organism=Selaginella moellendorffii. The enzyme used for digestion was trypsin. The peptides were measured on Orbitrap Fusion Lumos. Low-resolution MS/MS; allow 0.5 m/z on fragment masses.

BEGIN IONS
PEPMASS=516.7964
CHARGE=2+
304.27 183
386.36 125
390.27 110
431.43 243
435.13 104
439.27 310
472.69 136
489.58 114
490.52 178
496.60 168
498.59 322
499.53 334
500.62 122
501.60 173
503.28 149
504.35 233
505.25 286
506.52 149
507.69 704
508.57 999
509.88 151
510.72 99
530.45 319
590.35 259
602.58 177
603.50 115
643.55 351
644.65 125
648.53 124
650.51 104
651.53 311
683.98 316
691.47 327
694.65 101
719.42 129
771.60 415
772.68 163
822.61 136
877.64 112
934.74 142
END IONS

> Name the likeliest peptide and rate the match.
FNQLVNIGK (confident)

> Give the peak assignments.
precursor-H2O^2 at 507.69; y7 at 771.60; y6 at 643.55; y5 at 530.45; y4 at 431.43; b5 at 602.58; y7 M+1 at 772.68; b4 at 503.28; y7^2 at 386.36; y6 M+1 at 644.65; b3 at 390.27

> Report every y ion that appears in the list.
y4, y5, y6 and y7.

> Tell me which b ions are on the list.
b3, b4 and b5.

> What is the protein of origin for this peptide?
RNA helicase (SELMODRAFT_108064, D8S3W0), residues 178 to 186; number of other genes with the same peptide: 1.